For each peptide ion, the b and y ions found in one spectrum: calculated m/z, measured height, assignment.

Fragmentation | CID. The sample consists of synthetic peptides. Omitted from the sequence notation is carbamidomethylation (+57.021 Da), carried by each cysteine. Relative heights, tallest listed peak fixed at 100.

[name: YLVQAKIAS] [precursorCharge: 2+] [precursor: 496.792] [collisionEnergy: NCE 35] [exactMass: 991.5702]
mz, relative abundance, Ion
177.0870, 5, y2
277.1547, 62, b2
290.1711, 2, y3
309.1845, 1, y6++
358.7187, 30, y7++
376.2231, 20, b3
408.7525, 8, b7++
415.2607, 3, y8++
418.2660, 16, y4
444.2711, 64, b8++
489.3031, 14, y5
504.2816, 7, b4
575.3188, 13, b5
617.3617, 51, y6
703.4138, 9, b6
716.4301, 100, y7
816.4978, 30, b7
829.5142, 3, y8
887.5349, 34, b8

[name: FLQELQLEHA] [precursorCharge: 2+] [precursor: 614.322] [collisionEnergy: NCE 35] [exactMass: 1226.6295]
mz, relative abundance, Ion
227.1139, 20, y2
261.1598, 32, b2
356.1565, 28, y3
389.2183, 30, b3
469.2405, 90, y4
484.2458, 78, y8++
518.2609, 32, b4
540.7878, 18, y9++
569.7982, 37, b9++
597.2991, 77, y5
631.3450, 35, b5
710.3832, 72, y6
759.4036, 35, b6
839.4258, 100, y7
872.4876, 19, b7
967.4843, 95, y8
1001.5302, 19, b8
1080.5684, 3, y9

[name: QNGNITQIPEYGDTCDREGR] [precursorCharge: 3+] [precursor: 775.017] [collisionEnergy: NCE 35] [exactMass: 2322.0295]
mz, relative abundance, Ion
232.1404, 2, y2
259.1457, 5, y4++
396.6745, 2, y6++
447.1983, 18, y7++
517.2841, 2, y4
527.2573, 2, b5
533.2225, 4, y9++
614.7542, 10, y10++
727.8019, 100, y12++
756.3635, 4, b7
784.3439, 21, y13++
848.3732, 22, y14++
869.4476, 1, b8
893.3894, 2, y7
898.8970, 86, y15++
955.4391, 15, y16++
1012.4605, 8, y17++
1040.9713, 26, y18++
1046.4554, 1, b18++
1097.9927, 2, y19++

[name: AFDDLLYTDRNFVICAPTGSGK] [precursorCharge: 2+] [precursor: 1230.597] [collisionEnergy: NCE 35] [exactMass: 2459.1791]
mz, relative abundance, Ion
348.1878, 2, y4
449.2354, 4, y5
546.2882, 62, y6
562.2507, 4, b5
617.3253, 25, y7
675.3348, 6, b6
703.8641, 8, y13++
736.3463, 2, b12++
761.3776, 3, y14++
777.3560, 53, y8
811.9014, 2, y15++
838.3981, 6, b7
890.4400, 64, y9
893.4330, 15, y16++
922.4378, 2, b15++
939.4458, 2, b8
949.9751, 14, y17++
957.9564, 2, b16++
989.5084, 20, y10
1006.5172, 91, y18++
1054.4728, 12, b9
1057.0066, 2, b18++
1064.0306, 68, y19++
1121.5441, 12, y20++
1129.0333, 3, b20++
1136.5769, 10, y11
1157.5441, 3, b21++
1195.0782, 5, y21++
1210.5739, 10, b10
1250.6198, 6, y12
1324.6168, 11, b11
1406.7209, 66, y13
1471.6852, 21, b12
1521.7478, 12, y14
1570.7537, 78, b13
1622.7955, 24, y15
1683.8376, 100, b14
1785.8589, 20, y16
1843.8684, 29, b15
1898.9429, 7, y17
1914.9055, 83, b16

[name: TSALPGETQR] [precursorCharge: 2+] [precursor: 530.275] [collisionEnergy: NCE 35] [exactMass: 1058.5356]
mz, relative abundance, Ion
189.0870, 1, b2
260.1241, 17, b3
344.1747, 7, y6++
373.2082, 37, b4
400.7167, 3, y7++
404.2252, 2, y3
436.2352, 2, y8++
470.2609, 1, b5
590.2892, 2, y5
656.3250, 1, b7
687.3420, 100, y6
800.4261, 5, y7
871.4632, 5, y8

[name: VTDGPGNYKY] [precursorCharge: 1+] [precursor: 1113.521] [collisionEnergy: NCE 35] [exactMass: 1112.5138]
mz, relative abundance, Ion
473.2395, 2, y3
527.2460, 1, b6
587.2824, 6, y4
641.2889, 4, b7
644.3038, 2, y5
741.3566, 15, y6
798.3781, 100, y7
804.3522, 18, b8
913.4050, 15, y8
932.4472, 10, b9
1014.4527, 4, y9

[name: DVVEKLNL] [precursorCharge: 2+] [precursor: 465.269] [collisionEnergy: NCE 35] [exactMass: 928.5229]
mz, relative abundance, Ion
215.1026, 41, b2
246.1448, 3, y2
314.1711, 12, b3
358.2211, 23, y6++
359.2289, 1, y3
399.7214, 4, b7++
443.2137, 7, b4
487.3239, 6, y4
571.3086, 1, b5
616.3665, 34, y5
684.3926, 4, b6
715.4349, 100, y6
798.4356, 8, b7

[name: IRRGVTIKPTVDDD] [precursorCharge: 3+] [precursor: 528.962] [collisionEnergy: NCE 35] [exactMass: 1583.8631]
mz, relative abundance, Ion
213.6504, 2, b3++
249.0717, 11, y2
342.2192, 5, b6++
364.0987, 7, y3
398.7612, 45, b7++
426.2935, 9, b3
451.7269, 14, y8++
463.1671, 100, y4
502.2508, 5, y9++
511.3351, 11, b9++
561.8589, 9, b10++
611.3931, 50, b11++
658.3463, 5, y12++
661.2675, 18, y6
668.9066, 77, b12++
726.4201, 23, b13++

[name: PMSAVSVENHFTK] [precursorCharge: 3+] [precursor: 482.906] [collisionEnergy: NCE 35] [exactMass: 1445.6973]
mz, relative abundance, Ion
147.1128, 1, y1
229.1005, 9, b2
248.1605, 3, y2
316.1326, 4, b3
323.6690, 6, y5++
387.1697, 4, b4
388.1903, 4, y6++
395.2289, 6, y3
437.7245, 4, y7++
486.2381, 1, b5
526.7451, 5, b10++
530.7747, 11, y9++
532.2878, 5, y4
566.2933, 8, y10++
573.2701, 5, b6
600.2793, 7, b11++
609.8093, 100, y11++
646.3307, 9, y5
650.8032, 3, b12++
675.3295, 33, y12++
775.3734, 16, y6
874.4418, 4, y7
961.4738, 8, y8

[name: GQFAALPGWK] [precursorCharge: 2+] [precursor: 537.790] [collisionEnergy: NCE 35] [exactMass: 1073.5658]
mz, relative abundance, Ion
186.0873, 26, b2
333.1557, 28, b3
390.2136, 3, y3
404.1928, 22, b4
445.2502, 21, y8++
475.2299, 25, b5
487.2664, 73, y4
509.2794, 4, y9++
588.3140, 43, b6
600.3504, 41, y5
671.3875, 53, y6
685.3668, 2, b7
742.3882, 66, b8
889.4930, 100, y8
928.4676, 10, b9

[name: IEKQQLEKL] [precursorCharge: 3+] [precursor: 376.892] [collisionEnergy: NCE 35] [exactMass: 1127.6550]
mz, relative abundance, Ion
243.1339, 7, b2
260.1969, 2, y2
371.2289, 4, b3
389.2395, 3, y3
435.2400, 5, b7++
443.7715, 38, y7++
499.2875, 22, b4
502.3235, 3, y4
508.2928, 100, y8++
627.3461, 1, b5
758.4407, 1, y6

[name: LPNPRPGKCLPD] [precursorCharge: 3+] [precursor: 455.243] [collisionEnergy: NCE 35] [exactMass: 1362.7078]
mz, relative abundance, Ion
211.1441, 8, b2
231.0975, 8, y2
393.6944, 3, y7++
422.2398, 8, b4
430.7587, 5, b8++
510.7740, 5, b9++
520.2713, 29, y9++
567.3160, 16, b10++
577.2928, 100, y10++
578.3409, 13, b5
625.8192, 82, y11++

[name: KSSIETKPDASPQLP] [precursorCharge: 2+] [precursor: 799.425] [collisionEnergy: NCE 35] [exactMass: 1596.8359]
mz, relative abundance, Ion
416.2504, 2, b4
454.2660, 4, y4
527.2824, 1, y10++
541.2980, 2, y5
545.2930, 4, b5
612.3351, 2, y6
646.3406, 5, b6
685.3515, 9, b13++
691.8618, 3, y13++
727.3621, 10, y7
735.3777, 8, y14++
741.8936, 100, b14++
774.4356, 12, b7
824.4149, 5, y8
952.5098, 2, y9
986.5153, 4, b9
1053.5575, 4, y10
1057.5524, 3, b10
1144.5845, 7, b11
1182.6001, 2, y11
1469.7482, 1, y14

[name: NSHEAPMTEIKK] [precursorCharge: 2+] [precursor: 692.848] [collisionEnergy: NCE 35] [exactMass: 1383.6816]
mz, relative abundance, Ion
275.2078, 4, y2
339.1411, 6, b3
388.2918, 4, y3
434.6845, 1, b8++
459.2599, 2, y8++
468.1837, 18, b4
499.2058, 2, b9++
517.3344, 3, y4
523.7812, 1, y9++
539.2208, 22, b5
555.7479, 2, b10++
592.3106, 100, y10++
618.3821, 6, y5
619.7953, 6, b11++
636.2736, 22, b6
749.4226, 3, y6
767.3141, 2, b7
846.4753, 53, y7
868.3618, 2, b8
917.5125, 50, y8
997.4044, 11, b9
1046.5551, 35, y9
1110.4884, 23, b10
1183.6140, 4, y10
1238.5834, 10, b11